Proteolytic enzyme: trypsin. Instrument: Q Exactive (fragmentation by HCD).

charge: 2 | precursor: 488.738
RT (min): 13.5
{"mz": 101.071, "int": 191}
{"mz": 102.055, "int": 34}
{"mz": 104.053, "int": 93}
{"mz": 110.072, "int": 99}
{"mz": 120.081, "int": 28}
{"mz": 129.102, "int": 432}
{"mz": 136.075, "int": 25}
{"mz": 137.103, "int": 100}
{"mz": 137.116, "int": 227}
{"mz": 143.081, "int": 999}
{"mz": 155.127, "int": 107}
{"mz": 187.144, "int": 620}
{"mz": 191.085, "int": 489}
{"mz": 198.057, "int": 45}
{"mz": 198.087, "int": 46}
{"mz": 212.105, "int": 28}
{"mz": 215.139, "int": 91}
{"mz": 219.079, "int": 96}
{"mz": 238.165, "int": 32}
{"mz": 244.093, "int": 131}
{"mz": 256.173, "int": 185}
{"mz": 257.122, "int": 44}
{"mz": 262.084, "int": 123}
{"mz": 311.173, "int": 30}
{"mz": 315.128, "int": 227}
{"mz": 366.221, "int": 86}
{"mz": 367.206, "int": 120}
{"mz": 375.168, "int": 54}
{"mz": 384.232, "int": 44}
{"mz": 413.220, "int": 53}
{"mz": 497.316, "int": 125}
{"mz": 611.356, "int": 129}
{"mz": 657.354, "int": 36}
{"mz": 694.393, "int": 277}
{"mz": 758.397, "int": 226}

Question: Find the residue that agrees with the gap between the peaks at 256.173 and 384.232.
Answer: Gap of 128.059 observed, consistent with residue mass 128.059 for glutamine (Q).

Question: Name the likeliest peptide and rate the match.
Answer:
#1 SMM[+15.9949]NLQTK[+8.0142] (99%)

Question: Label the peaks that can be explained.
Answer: 101.071 (imm. Q), 104.053 (imm. M), 137.116 (y1-H2O), 155.127 (y1), 191.085 (a2), 219.079 (b2), 238.165 (y2-H2O), 256.173 (y2), 366.221 (y3-H2O), 367.206 (y3-NH3), 375.168 (M[+15.9949]NL internal), 384.232 (y3), 497.316 (y4), 611.356 (y5), 694.393 (y6-CH4SO), 758.397 (y6)

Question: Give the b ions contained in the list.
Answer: b2.

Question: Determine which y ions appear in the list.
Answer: y1, y2, y3, y4, y5 and y6.

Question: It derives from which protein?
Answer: DNA topoisomerase 1 (TOP1, P11387), residues 643 to 650.